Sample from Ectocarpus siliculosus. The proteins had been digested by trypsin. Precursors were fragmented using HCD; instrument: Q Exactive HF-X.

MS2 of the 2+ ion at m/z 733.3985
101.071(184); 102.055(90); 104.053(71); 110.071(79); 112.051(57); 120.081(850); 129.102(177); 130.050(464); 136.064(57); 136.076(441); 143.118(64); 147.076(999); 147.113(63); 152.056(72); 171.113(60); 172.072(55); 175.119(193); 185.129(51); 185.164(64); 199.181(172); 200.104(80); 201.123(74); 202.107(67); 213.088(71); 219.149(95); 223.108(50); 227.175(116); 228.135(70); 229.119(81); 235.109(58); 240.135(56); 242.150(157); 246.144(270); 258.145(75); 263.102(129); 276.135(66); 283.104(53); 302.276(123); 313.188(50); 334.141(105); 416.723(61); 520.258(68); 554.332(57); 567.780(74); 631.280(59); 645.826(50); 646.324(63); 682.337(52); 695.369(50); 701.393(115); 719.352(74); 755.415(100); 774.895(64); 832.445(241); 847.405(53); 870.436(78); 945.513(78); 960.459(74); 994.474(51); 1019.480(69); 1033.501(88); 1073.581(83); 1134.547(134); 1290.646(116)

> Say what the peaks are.
101.071 = immonium Q; 104.053 = immonium M; 120.081 = immonium F; 130.050 = y1-NH3; 147.076 = y1; 185.129 = internal IA; 199.181 = a2; 200.104 = internal AQ; 227.175 = b2; 228.135 = y2-H2O; 229.119 = y2-NH3; 242.150 = internal LQ; 246.144 = y2; 276.135 = internal QF; 313.188 = internal IAQ; 520.258 = internal QFML; 554.332 = b5; 701.393 = b6; 832.445 = b7; 945.513 = b8; 1073.581 = b9

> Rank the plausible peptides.
1) IIAQQFMLQFVQ, secure
Likely also present: YSQGNVSAVGVTYDGHTALTR, 3+, precursor 732.69. Ions: 175.119 = y1; 755.415 = y7; 870.436 = y8; 1033.501 = y9; 1134.547 = y10; 1290.646 = y12